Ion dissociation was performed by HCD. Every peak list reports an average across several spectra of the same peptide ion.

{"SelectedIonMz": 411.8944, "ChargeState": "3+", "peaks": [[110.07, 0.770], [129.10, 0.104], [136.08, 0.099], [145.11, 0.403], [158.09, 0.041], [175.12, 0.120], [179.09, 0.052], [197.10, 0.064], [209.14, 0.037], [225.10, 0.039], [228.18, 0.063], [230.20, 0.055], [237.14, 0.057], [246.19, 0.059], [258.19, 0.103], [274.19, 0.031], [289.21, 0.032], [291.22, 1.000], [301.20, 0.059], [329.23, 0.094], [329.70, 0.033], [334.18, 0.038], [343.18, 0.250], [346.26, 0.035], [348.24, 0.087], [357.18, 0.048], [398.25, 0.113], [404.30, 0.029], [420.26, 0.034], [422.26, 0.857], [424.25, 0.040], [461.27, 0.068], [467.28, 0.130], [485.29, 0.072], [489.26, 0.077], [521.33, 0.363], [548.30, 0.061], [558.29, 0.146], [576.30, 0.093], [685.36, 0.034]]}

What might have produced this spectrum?
[+144.1021]-IAC[+57.0215]SHVMK[+144.1021]
P(correct): 0.99

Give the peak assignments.
110.07,H immonium
145.11,intact tag
197.10,int(SH-CO)
209.14,int(HV-CO)
225.10,int(SH)
230.20,a1+
237.14,int(HV)
258.19,b1+
274.19,y1-NH3+
291.22,y1+
329.23,b2+
329.70,y4++
357.18,b5++
422.26,y2+
461.27,a3+
489.26,b3+
521.33,y3+
548.30,a4+
558.29,b4-H2O+
576.30,b4+

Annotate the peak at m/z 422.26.
m/z 422.26 is labelled y2+, which refers to the last 2 residues (MK), charge 1+.

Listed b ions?
b1, b2, b3, b4 and b5.

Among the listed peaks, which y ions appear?
y1, y2, y3 and y4.